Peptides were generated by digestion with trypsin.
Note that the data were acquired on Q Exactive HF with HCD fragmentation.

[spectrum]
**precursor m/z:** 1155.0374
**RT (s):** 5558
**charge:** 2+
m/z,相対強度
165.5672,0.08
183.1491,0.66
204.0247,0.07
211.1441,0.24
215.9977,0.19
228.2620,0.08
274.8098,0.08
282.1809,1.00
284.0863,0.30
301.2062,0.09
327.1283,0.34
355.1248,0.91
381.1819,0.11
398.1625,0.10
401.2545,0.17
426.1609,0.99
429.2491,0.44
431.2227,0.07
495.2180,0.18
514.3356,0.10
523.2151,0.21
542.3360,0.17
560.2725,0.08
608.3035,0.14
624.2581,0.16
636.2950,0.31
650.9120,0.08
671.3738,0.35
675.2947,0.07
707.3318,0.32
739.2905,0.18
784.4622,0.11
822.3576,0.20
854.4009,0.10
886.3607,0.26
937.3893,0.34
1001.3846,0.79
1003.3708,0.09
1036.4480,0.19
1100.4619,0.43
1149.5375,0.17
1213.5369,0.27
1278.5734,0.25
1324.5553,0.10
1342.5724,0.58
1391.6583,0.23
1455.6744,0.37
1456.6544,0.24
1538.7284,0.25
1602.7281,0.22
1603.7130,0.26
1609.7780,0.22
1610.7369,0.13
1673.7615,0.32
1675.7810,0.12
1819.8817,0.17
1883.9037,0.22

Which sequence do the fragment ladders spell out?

The precursor has m/z 1155.0374 and charge 2+, which gives a neutral mass of 2308.060 Da.

y series, read from the C-terminus, beginning at water plus a proton (19.018):
y(n) 381.1819: +362.1641 = unidentified residues
y(n) 495.2180: +114.0361 = N
y(n) 624.2581: +129.0401 = E
y(n) 739.2905: +115.0324 = D
y(n) 886.3607: +147.0702 = F
y(n) 1001.3846: +115.0239 = D
y(n) 1100.4619: +99.0773 = V
y(n) 1213.5369: +113.0750 = L/I
y(n) 1342.5724: +129.0355 = E
y(n) 1455.6744: +113.1020 = L/I
y(n) 1602.7281: +147.0537 = F
y(n) 1673.7615: +71.0334 = A
y(n) 1883.9037: +210.1422 = a gap that could be L/I + P
Remainder from the last y ion to MH+: 425.16 = unidentified residues

The b ions, taken from the N-terminus, build up from a proton (1.007):
b(n) 284.0863: +283.0790 = unidentified residues
b(n) 355.1248: +71.0385 = A
b(n) 426.1609: +71.0361 = A
b(n) 523.2151: +97.0542 = P
b(n) 636.2950: +113.0799 = L/I
b(n) 707.3318: +71.0368 = A
b(n) 854.4009: +147.0691 = F

So far the sequence reads {283.0790}AAPLAFLELVDFDEN{362.1641}, with masses in place of the unread parts. I and L are not distinguished.

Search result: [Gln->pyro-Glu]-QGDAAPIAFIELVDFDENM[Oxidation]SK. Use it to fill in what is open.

The gap of 283.0790 is [Gln->pyro-Glu]-QGD, calculated 283.080.
The gap of 362.1641 is M[Oxidation]SK, calculated 362.162.
Its calculated mass is 2308.057 Da, and the precursor gives 2308.060.

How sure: 99%
Matched peaks: 282.1809 is internal-API, 426.1609 is b5, 355.1248 is b4, 1001.3846 is y8, 183.1491 is internal-PI-CO, 1342.5724 is y11, 429.2491 is internal-PIAF, 1100.4619 is y9, 1455.6744 is y12, 671.3738 is internal-PIAFIE, 327.1283 is a4, 937.3893 is y8-CH4SO, 707.3318 is b8, 1673.7615 is y14, 636.2950 is b7, 284.0863 is b3, 1213.5369 is y10, 886.3607 is y7, 1278.5734 is y11-CH4SO, 1538.7284 is y13-CH4SO, 211.1441 is internal-PI, 1391.6583 is y12-CH4SO, 1883.9037 is y16, 1602.7281 is y13, 1609.7780 is y14-CH4SO, 523.2151 is b6, 822.3576 is y7-CH4SO, 1036.4480 is y9-CH4SO, 739.2905 is y6, 495.2180 is y4, 542.3360 is internal-PIAFI, 1149.5375 is y10-CH4SO, 624.2581 is y5, 608.3035 is a7, 381.1819 is y3, 398.1625 is a5, 854.4009 is b9, 1324.5553 is y11-H2O, 431.2227 is y4-CH4SO, 675.2947 is y6-CH4SO